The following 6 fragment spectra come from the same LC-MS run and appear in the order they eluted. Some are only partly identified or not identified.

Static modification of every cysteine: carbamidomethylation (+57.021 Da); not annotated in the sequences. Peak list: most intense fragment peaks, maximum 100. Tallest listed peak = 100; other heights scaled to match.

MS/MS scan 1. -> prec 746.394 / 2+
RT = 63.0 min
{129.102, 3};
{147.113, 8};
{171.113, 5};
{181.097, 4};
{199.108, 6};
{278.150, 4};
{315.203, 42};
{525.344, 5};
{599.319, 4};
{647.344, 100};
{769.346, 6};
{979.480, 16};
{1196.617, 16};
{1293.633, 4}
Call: PTPPGQSSSQPLPAK
Posterior probability: 0.90
Next best: none in contention
PTMs: none
Order taken from the database: P1-T2, P4-Q10, P11-L12, P13-A14
Peak assignments:
147.113  y1
315.203  y3
525.344  y5
1196.617  y12
647.344  y13 2+
199.108  b2
129.102  y1-H2O
181.097  b2-H2O
278.150  b3-H2O
171.113  a2

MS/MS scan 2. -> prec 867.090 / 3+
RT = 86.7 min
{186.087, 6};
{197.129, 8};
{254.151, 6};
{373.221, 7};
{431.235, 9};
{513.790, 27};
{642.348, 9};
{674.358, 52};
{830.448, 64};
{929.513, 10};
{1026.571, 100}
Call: ALEGTAVENSEDTAGQPVGVGSVAAGGR
Posterior probability: 0.60
Next best: none in contention
Peak assignments:
431.235  y5
674.358  y8
830.448  y10
929.513  y11
1026.571  y12
513.790  y12 2+
642.348  b7
186.087  int(GQ)
197.129  int(PV)
254.151  int(PVG)

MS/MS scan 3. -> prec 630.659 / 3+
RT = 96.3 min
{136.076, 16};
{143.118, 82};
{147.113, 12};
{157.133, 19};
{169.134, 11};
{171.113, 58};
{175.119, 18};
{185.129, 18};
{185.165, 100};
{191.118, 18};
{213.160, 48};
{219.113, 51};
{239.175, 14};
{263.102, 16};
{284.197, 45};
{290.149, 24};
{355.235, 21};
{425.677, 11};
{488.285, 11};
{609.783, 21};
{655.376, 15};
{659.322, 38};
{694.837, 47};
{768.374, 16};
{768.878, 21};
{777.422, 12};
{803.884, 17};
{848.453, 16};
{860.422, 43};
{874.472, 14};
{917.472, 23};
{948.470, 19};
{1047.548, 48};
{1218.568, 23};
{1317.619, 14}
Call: AVIAFAVDNDEEKDVVR
Posterior probability: 0.99
Next best: none in contention
PTMs: none
Order taken from the database: A1-V2, D8-D10, E11-K13, D14-V16
Peak assignments:
175.119  y1
488.285  y4
874.472  y7
1218.568  y10
609.783  y10 2+
1317.619  y11
659.322  y11 2+
694.837  y12 2+
768.374  y13 2+
803.884  y14 2+
860.422  y15 2+
171.113  b2
284.197  b3
355.235  b4
143.118  a2
157.133  int(IA-CO)
185.129  int(IA)
185.165  int(VI-CO)
191.118  int(AF-CO)
213.160  int(VI)
219.113  int(AF)
290.149  int(AFA)
768.878  y13 2+ M+1

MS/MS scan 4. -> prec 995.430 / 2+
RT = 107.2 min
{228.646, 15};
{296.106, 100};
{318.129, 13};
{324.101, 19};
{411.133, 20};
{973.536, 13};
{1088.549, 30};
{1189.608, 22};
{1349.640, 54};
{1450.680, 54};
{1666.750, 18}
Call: CYSETCTDSELNELIR
Posterior probability: 0.90
Next best: none in contention
PTMs: only the fixed ones
Order taken from the database: C1-Y2, S9-R16
Peak assignments:
973.536  y8
1088.549  y9
1189.608  y10
1349.640  y11
1450.680  y12
1666.750  y14
324.101  b2
411.133  b3
296.106  a2
318.129  int(SET)

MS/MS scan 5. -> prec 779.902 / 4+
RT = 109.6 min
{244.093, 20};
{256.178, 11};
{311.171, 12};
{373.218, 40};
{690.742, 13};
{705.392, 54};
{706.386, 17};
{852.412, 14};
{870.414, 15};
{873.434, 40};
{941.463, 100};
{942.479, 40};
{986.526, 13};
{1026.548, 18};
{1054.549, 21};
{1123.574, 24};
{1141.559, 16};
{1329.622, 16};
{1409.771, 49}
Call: RVPLDSDSAISFSSSSAPVNLIGEDAKPTR
Posterior probability: 0.90
Next best: none in contention
PTMs: none
Order taken from the database: R1-V2, P3-S8, S11-A17, P18-L21, G23-K27, P28-R30
Peak assignments:
373.218  y3
873.434  y8
986.526  y9
1409.771  y13
705.392  y13 2+
256.178  b2
870.414  b8
941.463  b9
1054.549  b10
852.412  b8-H2O
1123.574  b11-H2O
1026.548  a10
311.171  int(PVN)

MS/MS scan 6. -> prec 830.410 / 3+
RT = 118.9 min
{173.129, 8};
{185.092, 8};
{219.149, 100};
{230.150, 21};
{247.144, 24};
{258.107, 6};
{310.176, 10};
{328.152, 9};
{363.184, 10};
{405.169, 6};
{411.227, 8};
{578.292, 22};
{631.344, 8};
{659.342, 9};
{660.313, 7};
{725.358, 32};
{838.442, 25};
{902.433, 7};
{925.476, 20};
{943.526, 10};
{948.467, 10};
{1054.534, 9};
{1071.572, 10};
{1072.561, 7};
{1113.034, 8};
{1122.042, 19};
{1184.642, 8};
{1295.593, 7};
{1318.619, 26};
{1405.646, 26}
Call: VFPTEIHFISPSGESTTTFTKY
Posterior probability: 0.90
Next best: none in contention
PTMs: none
Order taken from the database: V1-F2, P3-I9, P11-E14, S15-T17, T18-F19, K21-Y22
Peak assignments:
310.176  y2
411.227  y3
659.342  y5
948.467  y8
1318.619  y12
1405.646  y13
1122.042  y20 2+
247.144  b2
1113.034  y20-H2O 2+
219.149  a2
185.092  int(SP)
230.150  int(TK)
328.152  int(PTE)
578.292  int(PTEIH)
725.358  int(PTEIHF)

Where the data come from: The sample was prepared from Caenorhabditis elegans. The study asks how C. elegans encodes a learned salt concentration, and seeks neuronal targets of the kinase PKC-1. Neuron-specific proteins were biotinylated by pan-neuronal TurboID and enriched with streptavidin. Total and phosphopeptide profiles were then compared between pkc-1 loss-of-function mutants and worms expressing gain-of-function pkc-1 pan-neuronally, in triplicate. The sample: material: whole animals, neuronal proteins labelled by TurboID; genotype: pan-neuronal pkc-1(A160E) gain of function; pan-neuronal TurboID; time: young adult; extract: streptavidin-enriched proteins, total peptides. Protease used: trypsin. Instrument: Q Exactive HF, HCD.